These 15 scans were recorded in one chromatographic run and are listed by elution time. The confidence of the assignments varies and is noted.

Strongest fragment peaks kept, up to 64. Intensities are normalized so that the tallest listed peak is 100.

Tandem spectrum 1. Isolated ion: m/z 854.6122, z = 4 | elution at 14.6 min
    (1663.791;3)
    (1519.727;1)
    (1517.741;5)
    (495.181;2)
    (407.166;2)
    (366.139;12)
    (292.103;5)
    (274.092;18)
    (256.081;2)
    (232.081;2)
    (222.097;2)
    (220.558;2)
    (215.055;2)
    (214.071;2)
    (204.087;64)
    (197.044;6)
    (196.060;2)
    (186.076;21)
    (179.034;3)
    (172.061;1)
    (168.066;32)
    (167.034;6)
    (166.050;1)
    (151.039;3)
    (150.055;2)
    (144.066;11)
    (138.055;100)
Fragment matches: no assignments
Peptide call: no reliable match

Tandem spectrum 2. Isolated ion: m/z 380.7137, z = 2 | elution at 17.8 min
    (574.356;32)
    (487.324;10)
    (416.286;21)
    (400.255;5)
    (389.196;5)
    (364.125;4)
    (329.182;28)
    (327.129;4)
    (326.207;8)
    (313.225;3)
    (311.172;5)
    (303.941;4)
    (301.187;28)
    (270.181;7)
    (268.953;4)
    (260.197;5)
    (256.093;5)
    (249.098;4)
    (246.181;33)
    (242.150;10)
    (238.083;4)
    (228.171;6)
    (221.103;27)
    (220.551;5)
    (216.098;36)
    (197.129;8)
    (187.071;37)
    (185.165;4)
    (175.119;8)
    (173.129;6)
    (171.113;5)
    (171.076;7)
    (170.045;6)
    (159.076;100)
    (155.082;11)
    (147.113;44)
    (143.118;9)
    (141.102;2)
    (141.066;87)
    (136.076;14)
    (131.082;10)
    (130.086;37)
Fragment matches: {"y1+ +K": 147.113, "y2+ +V": 246.181, "y4+ +GL": 416.286, "y5+ +A": 487.324, "y6+ +S": 574.356, "b2+ +GE": 187.071, "y1-NH3+": 130.086, "y2-H2O+": 228.171, "b3-H2O+": 256.093, "b4-H2O+": 327.129, "a2+": 159.076, "internal GL-CO": 143.118, "internal GL": 171.113, "internal SAG": 216.098, "internal AGL": 242.150, "internal GLV": 270.181, "internal SAGL": 329.182}
Peptide call: GESAGLVK
Assignment confidence: high
Calculated monoisotopic mass: 759.4127 Da; Error: +0.2 ppm; Backbone bonds with an ion: 5 of 7; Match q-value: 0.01; Stretches of unproven order: G1-E2, G5-L6

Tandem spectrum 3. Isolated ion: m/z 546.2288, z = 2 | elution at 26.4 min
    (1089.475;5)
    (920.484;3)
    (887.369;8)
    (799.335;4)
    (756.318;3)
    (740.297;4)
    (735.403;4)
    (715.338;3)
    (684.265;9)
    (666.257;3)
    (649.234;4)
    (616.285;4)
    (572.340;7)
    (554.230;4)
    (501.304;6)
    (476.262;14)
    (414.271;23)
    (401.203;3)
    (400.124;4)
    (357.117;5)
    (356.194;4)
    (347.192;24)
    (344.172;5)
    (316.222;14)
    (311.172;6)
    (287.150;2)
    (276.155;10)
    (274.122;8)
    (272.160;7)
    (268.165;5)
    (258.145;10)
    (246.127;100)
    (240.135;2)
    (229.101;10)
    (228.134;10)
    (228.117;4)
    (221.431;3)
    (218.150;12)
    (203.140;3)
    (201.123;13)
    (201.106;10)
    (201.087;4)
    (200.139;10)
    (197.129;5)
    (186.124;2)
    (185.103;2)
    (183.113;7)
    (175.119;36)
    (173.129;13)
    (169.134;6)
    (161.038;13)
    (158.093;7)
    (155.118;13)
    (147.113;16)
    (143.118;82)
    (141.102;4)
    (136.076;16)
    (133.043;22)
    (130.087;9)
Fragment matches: no assignments
Peptide call: not identified

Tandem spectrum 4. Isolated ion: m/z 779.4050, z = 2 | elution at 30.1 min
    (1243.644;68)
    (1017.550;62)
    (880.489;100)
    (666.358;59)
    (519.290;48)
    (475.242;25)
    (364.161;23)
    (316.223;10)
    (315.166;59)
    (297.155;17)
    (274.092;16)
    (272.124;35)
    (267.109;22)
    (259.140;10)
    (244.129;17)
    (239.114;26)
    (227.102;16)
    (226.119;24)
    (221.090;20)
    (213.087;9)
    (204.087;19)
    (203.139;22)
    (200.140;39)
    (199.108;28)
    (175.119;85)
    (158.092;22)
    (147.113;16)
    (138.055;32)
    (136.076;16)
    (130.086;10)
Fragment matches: {"y1+ +R": 175.119, "y5+": 519.290, "y6+ +F": 666.358, "y8+ +TL": 880.489, "y9+ +H": 1017.550, "y11+ +PE": 1243.644, "b2+ +AK": 200.140, "b3+ +D": 315.166, "y1-NH3+": 158.092, "y2-NH3+": 259.140, "b3-H2O+": 297.155, "internal PE-CO": 199.108, "internal DP": 213.087, "internal PE": 227.102, "internal HT": 239.114, "internal KD": 244.129, "internal EH": 267.109, "internal PEH": 364.161}
Peptide call: AKDPEHTLFGSVTR
Assignment confidence: very high
Calculated monoisotopic mass: 1556.7947 Da; Error: +0.5 ppm; Backbone bonds with an ion: 7 of 13; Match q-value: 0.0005; Stretches of unproven order: A1-K2, P4-E5, T7-L8, G10-T13

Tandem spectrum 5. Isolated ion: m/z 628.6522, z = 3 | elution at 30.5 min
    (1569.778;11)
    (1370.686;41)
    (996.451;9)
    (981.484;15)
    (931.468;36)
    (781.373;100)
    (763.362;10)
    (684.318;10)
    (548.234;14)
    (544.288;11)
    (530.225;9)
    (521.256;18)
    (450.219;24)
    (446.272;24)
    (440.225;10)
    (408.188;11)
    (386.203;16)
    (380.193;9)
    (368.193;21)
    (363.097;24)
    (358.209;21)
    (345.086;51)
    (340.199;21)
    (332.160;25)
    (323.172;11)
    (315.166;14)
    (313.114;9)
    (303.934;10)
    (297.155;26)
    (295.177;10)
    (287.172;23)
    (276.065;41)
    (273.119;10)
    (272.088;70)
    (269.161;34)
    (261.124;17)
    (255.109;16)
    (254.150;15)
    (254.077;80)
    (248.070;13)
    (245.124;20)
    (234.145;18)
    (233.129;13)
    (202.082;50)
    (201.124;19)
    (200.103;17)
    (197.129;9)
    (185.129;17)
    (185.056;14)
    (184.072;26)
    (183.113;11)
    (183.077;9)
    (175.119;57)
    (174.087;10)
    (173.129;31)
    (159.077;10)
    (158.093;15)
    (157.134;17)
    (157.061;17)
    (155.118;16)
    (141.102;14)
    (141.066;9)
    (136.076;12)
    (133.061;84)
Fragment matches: {"y1+ +R": 175.119, "y4+ +ALS": 446.272, "y8+": 931.468, "y9++ +R": 544.288, "y12+ +PAD": 1370.686, "y14+ +AQ": 1569.778, "b3+ +GGS": 202.082, "b4+ +L": 315.166, "b5+ +A": 386.203, "y1-NH3+": 158.093, "y2-NH3+": 245.124, "y3-NH3+": 358.209, "b3-H2O+": 184.072, "b4-H2O+": 297.155, "b5-H2O+": 368.193, "a3+": 174.087, "a4+": 287.172, "internal PADR": 440.225}
Peptide call: GGSLAQPADRPQMEALSR
Assignment confidence: high
Calculated monoisotopic mass: 1882.9319 Da; Error: +1.5 ppm; Backbone bonds with an ion: 8 of 17; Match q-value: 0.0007; Stretches of unproven order: G1-S3, P7-D9, P11-E14, A15-S17
Apparently also in the isolation window: DC[+57.0215]SLPYASESK (2+, m/z 628.78): y2+ 234.145, b2+ 276.065, b3+ 363.097, y4+ 450.219, y5+ 521.256, y6+ 684.318, y7+ 781.373, y9+ 981.484

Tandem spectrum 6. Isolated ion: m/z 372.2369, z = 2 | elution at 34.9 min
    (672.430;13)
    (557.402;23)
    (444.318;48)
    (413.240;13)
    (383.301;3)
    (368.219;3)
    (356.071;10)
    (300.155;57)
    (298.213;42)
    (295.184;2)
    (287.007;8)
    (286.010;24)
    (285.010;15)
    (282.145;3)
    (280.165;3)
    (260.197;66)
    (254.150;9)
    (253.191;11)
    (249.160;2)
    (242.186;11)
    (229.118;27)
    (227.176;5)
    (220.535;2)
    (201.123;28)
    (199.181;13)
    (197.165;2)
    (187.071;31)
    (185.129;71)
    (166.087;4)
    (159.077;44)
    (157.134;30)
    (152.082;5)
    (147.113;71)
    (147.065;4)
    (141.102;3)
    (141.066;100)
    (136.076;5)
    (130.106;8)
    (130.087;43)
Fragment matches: {"y1+ +K": 147.113, "y2+ +L": 260.197, "y4+ +AL": 444.318, "y5+ +I": 557.402, "y6+ +D": 672.430, "b2+ +AD": 187.071, "b3+ +I": 300.155, "y1-NH3+": 130.087, "y2-H2O+": 242.186, "b3-H2O+": 282.145, "a2+": 159.077, "internal IA-CO": 157.134, "internal IA": 185.129, "internal LL-CO": 199.181, "internal DI-CO": 201.123, "internal LL": 227.176, "internal DI": 229.118, "internal IAL": 298.213, "internal DIAL": 413.240}
Peptide call: ADIALLK
Assignment confidence: low
Alternatives: ADIALIK (low)
These differ only by I and L, which have the same mass.

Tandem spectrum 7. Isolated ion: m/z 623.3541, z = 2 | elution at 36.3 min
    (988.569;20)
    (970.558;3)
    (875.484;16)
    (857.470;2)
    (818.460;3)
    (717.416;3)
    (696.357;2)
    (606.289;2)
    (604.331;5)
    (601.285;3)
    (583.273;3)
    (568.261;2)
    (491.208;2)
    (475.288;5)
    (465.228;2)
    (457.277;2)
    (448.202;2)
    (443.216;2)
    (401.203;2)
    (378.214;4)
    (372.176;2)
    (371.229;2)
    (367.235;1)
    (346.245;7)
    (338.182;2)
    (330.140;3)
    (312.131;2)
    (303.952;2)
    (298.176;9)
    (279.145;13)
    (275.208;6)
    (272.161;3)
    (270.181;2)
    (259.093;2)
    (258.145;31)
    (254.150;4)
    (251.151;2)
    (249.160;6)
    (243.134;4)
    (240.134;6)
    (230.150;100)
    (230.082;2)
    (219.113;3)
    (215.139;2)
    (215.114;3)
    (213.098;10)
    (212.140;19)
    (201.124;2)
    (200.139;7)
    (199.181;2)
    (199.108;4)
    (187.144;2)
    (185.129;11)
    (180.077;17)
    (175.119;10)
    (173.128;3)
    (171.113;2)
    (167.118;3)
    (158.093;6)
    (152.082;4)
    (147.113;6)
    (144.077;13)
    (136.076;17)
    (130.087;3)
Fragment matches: no assignments
Peptide call: no reliable match

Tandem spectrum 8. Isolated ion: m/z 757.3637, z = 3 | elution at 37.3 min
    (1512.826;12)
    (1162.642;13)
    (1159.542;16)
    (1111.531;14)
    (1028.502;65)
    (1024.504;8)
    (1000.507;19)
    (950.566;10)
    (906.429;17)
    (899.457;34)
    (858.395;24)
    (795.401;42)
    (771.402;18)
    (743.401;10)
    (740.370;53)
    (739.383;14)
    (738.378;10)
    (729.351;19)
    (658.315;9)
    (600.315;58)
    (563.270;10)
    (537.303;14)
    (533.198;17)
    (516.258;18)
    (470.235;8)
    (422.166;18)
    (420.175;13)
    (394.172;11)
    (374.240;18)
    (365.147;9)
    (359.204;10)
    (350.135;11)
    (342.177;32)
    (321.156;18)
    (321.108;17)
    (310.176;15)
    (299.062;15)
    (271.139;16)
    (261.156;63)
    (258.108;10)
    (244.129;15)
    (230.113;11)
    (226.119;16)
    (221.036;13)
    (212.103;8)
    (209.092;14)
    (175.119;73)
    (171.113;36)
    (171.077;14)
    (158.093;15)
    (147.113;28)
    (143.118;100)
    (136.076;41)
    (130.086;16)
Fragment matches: {"y1+ +K": 147.113, "y2+ +N": 261.156, "y3+ +I": 374.240, "y4+ +Y": 537.303, "y6+ +SN": 738.378, "y7+ +G": 795.401, "y9+ +TQ": 1024.504, "y10+ +S": 1111.531, "b2+ +AV": 171.113, "b6+": 658.315, "b7+ +L": 771.402, "b8+ +Q": 899.457, "b9+ +E": 1028.502, "b10+ +M": 1159.542, "y1-NH3+": 130.086, "y2-NH3+": 244.129, "y8-NH3+": 906.429, "a2+": 143.118, "a7+": 743.401, "a9+": 1000.507, "internal TQ-H2O": 212.103, "internal TQ": 230.113, "internal QE": 258.108, "internal SNY": 365.147, "internal GSNY": 422.166, "Imm-Y": 136.076}
Peptide call: AVSDRELQEMSTQGSNYINK
Assignment confidence: very high
Calculated monoisotopic mass: 2269.0645 Da; Error: +2.1 ppm; Backbone bonds with an ion: 13 of 19; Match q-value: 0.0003; Stretches of unproven order: A1-V2, S3-E6, T12-Q13, S15-N16

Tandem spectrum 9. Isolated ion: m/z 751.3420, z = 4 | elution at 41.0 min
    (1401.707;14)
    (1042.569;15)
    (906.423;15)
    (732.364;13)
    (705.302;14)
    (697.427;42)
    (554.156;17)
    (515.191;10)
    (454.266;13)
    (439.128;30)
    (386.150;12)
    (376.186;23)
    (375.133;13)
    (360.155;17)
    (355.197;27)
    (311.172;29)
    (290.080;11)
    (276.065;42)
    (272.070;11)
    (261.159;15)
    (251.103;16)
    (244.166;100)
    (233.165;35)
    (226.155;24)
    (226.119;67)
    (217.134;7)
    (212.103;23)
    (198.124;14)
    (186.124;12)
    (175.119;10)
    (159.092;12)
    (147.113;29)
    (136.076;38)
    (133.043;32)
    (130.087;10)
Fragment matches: {"y1+ +K": 147.113, "y2+ +P": 244.166, "y6+": 697.427, "y9+ +C[+57.0215]GK": 1042.569, "y12+ +PFD": 1401.707, "b2+ +LF": 261.159, "b3+ +D": 376.186, "y1-NH3+": 130.087, "y2-H2O+": 226.155, "y3-H2O+": 355.197, "y4-H2O+": 454.266, "a2+": 233.165, "internal GK": 186.124, "internal PQ-CO": 198.124, "internal PQ": 226.119, "internal C[+57.0215]E-H2O": 272.070, "internal C[+57.0215]D": 276.065, "internal C[+57.0215]E": 290.080, "internal PFD": 360.155, "internal C[+57.0215]DV": 375.133, "internal PQC[+57.0215]": 386.150, "internal DYC[+57.0215]": 439.128, "internal PQC[+57.0215]E": 515.191, "internal DYC[+57.0215]D": 554.156, "internal PFDC[+57.0215]GK": 705.302, "Imm-C(cam)": 133.043, "Imm-Y": 136.076}
Peptide call: LFDYC[+57.0215]DVPQC[+57.0215]ESSPFDC[+57.0215]GKPKVEPK
Assignment confidence: high
Calculated monoisotopic mass: 3001.3296 Da; Error: +3.1 ppm; Backbone bonds with an ion: 7 of 24; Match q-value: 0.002; Stretches of unproven order: L1-F2, Y4-S13, P14-D16, C17-K19, P20-E23

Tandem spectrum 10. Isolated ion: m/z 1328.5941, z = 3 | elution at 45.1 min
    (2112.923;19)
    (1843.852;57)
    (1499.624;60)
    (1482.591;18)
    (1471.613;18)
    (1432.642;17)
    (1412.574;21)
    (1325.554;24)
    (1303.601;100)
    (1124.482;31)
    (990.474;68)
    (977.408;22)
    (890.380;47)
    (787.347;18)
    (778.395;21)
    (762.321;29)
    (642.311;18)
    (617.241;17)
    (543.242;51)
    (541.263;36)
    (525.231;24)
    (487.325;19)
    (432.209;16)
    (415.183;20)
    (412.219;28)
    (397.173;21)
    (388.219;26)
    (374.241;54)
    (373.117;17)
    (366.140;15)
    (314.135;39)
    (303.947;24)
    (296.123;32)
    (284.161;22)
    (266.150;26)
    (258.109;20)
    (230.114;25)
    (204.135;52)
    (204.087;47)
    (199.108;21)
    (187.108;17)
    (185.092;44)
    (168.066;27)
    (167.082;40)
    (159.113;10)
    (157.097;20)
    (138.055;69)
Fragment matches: {"y2+ +GK": 204.135, "y3++ +I": 159.113, "y4+ +G": 374.241, "y5+ +L": 487.325, "y7+ +C[+57.0215]M": 778.395, "y9+ +PD": 990.474, "y12+ +PSE": 1303.601, "y13+ +E": 1432.642, "y17+": 1843.852, "b6+": 762.321, "b7+ +Q": 890.380, "b8+ +S": 977.408, "b9+ +F": 1124.482, "b11+ +SN": 1325.554, "b12+ +S": 1412.574, "b13+ +S": 1499.624, "y2-NH3+": 187.108, "b4-H2O++": 258.109, "b5-NH3+": 617.241, "b13-NH3+": 1482.591, "internal SP-CO": 157.097, "internal SP-H2O": 167.082, "internal SP": 185.092, "internal PT": 199.108, "internal TQ": 230.114, "internal VPS-H2O": 266.150, "internal VPS": 284.161, "internal PTD-H2O": 296.123, "internal PTD": 314.135, "internal PDC[+57.0215]": 373.117, "internal QVPS": 412.219, "internal PTDT": 415.183, "internal PSVQE": 541.263, "internal PTDTQ": 543.242, "internal PTDTQV": 642.311}
Peptide call: RC[+57.0215]SETQQSFSNSSPTDTQVPSVQEPSEPDC[+57.0215]MLGIGK
Assignment confidence: high
Calculated monoisotopic mass: 3982.7619 Da; Error: -0.4 ppm; Backbone bonds with an ion: 16 of 35; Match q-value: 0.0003; Stretches of unproven order: R1-Q6, S10-N11, P14-V19, P20-Q23, P25-E27, P28-D29, C30-M31, G35-K36

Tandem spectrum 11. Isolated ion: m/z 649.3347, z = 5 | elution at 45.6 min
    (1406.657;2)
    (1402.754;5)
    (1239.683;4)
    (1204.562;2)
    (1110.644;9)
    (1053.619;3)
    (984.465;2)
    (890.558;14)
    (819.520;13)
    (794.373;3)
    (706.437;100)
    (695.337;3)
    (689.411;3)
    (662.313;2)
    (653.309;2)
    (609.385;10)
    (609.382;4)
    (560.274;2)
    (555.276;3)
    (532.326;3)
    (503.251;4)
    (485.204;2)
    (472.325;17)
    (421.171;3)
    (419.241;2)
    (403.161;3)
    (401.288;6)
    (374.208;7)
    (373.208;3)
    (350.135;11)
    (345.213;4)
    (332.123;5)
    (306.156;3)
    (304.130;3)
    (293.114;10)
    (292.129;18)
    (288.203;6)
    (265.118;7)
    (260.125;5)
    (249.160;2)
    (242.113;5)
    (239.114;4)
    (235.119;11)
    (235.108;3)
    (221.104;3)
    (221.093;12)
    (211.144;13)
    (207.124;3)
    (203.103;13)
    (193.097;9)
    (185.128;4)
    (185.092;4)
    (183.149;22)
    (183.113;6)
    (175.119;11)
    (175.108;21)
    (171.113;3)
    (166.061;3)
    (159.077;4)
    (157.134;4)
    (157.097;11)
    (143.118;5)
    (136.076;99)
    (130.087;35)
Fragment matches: no assignments
Peptide call: no confident match

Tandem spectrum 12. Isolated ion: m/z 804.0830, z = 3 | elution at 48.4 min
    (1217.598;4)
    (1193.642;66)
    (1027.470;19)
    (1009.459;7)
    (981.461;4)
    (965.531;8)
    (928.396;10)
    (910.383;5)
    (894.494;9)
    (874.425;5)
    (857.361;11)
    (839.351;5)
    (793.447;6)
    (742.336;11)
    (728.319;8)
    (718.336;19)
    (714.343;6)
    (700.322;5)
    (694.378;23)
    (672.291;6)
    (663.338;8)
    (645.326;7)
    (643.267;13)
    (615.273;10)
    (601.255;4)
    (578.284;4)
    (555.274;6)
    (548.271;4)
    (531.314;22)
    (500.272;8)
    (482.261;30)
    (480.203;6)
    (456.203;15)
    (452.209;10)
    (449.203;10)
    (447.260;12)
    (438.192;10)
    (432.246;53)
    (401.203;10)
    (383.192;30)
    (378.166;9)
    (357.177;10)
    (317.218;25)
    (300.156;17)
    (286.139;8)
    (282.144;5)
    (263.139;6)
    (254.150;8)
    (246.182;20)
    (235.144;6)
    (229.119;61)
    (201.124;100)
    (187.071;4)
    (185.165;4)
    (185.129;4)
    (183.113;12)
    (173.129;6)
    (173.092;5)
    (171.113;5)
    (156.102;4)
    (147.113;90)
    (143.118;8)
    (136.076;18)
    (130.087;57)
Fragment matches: no assignments
Peptide call: no confident match

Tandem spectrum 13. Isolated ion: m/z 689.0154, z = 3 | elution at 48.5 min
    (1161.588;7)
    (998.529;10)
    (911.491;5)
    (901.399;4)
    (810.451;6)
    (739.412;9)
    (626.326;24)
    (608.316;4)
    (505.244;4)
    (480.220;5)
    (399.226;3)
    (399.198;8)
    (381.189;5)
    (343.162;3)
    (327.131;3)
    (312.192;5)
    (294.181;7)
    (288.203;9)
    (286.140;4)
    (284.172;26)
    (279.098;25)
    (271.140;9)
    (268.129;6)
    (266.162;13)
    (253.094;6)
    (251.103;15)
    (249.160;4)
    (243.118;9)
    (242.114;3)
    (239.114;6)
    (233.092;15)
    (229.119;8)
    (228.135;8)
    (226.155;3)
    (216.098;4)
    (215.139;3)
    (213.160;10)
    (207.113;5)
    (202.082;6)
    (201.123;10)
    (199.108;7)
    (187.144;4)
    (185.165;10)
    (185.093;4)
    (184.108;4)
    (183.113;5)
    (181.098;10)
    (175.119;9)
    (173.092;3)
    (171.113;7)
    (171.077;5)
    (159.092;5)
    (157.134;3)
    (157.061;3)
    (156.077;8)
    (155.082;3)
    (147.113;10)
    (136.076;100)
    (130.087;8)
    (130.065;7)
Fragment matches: {"y1+ +K": 147.113, "y2+ +H": 284.172, "y3+ +D": 399.198, "y6+ +GAV": 626.326, "y7+ +I": 739.412, "y8+ +A": 810.451, "y9+ +T": 911.491, "y10+ +S": 998.529, "y11+ +Y": 1161.588, "b2+ +YD": 279.098, "y1-NH3+": 130.087, "y2-H2O+": 266.162, "y3-H2O+": 381.189, "y6-H2O+": 608.316, "a2+": 251.103, "internal TA-H2O": 155.082, "internal IG": 171.113, "internal TA": 173.092, "internal PT-H2O": 181.098, "internal SP": 185.093, "internal TL-CO": 187.144, "internal PT": 199.108, "internal DL-CO": 201.123, "internal NS": 202.082, "internal TL": 215.139, "internal LN": 228.135, "internal DL": 229.119, "internal DH": 253.094, "internal SPT-H2O": 268.129, "internal SPT": 286.140, "internal PTL-H2O": 294.181, "internal PTL": 312.192, "internal DLN": 343.162, "internal SPTL": 399.226, "Imm-Y": 136.076}
Peptide call: YDLNSPTLYSTAIGAVDHK
Assignment confidence: very high
Calculated monoisotopic mass: 2064.0164 Da; Error: +3.9 ppm; Backbone bonds with an ion: 10 of 18; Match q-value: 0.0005; Stretches of unproven order: Y1-D2, L3-L8, G14-V16

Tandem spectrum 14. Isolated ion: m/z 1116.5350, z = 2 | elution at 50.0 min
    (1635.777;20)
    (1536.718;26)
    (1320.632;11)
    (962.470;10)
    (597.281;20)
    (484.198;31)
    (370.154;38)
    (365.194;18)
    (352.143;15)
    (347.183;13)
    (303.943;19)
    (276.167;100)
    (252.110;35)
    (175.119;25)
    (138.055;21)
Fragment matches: {"y1+ +R": 175.119, "y2+ +T": 276.167, "y9+": 962.470, "y12+ +NML": 1320.632, "y14+ +SE": 1536.718, "y15+ +V": 1635.777, "b3+ +TMH": 370.154, "b4+ +N": 484.198, "b5+ +L": 597.281, "b3-H2O+": 352.143, "internal HN": 252.110, "internal HNL": 365.194}
Peptide call: TMHNLVSENMLC[+57.0215]AGILGDTR
Assignment confidence: high
Calculated monoisotopic mass: 2231.0497 Da; Error: +2.6 ppm; Backbone bonds with an ion: 8 of 19; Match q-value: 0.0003; Stretches of unproven order: T1-H3, S7-E8, N9-L11, C12-D18

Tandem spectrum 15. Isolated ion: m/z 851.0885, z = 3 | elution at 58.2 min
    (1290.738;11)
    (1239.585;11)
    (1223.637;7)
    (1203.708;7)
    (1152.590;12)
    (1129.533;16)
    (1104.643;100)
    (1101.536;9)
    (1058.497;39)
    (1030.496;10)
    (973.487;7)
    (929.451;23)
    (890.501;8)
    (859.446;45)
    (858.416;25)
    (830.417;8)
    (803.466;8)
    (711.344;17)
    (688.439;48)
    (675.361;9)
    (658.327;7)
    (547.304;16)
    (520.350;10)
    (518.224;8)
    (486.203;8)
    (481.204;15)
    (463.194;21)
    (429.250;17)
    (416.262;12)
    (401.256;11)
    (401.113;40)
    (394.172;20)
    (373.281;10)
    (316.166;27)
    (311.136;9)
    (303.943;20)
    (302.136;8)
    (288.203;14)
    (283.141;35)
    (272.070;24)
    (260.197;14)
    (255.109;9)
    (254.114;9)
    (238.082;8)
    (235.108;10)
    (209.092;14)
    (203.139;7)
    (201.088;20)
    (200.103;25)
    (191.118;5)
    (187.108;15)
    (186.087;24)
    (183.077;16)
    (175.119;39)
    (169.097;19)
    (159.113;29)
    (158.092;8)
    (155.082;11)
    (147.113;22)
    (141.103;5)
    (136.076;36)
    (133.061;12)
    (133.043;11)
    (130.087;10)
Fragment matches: {"y1+ +K": 147.113, "y2+ +L": 260.197, "y3+ +I": 373.281, "y4+ +F": 520.350, "y6+ +PA": 688.439, "y7+ +D": 803.466, "y8+ +S": 890.501, "y10+ +DF": 1152.590, "y11+ +A": 1223.637, "b5+": 711.344, "b6+ +F": 858.416, "b7+ +A": 929.451, "b8+ +E": 1058.497, "b9+ +A": 1129.533, "y1-NH3+": 130.087, "b10-H2O+": 1239.585, "a6+": 830.417, "a8+": 1030.496, "a9+": 1101.536, "internal PAF": 316.166, "internal PAFI": 429.250, "Imm-Y": 136.076}
Peptide call: VREYYFAEAQAADFSDPAFILK
Assignment confidence: very high
Calculated monoisotopic mass: 2550.2431 Da; Error: +0.2 ppm; Backbone bonds with an ion: 14 of 21; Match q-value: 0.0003; Stretches of unproven order: V1-Y5, Q10-A11, D13-F14, P17-A18

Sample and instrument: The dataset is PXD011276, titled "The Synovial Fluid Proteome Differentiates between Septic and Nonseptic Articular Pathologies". The specimen is from Equus caballus. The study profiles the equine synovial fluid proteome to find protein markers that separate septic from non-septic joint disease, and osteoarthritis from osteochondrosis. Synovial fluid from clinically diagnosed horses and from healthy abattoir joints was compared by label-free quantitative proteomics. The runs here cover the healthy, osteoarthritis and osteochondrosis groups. Digestion enzyme: trypsin. Tandem mass spectra were obtained on Q Exactive.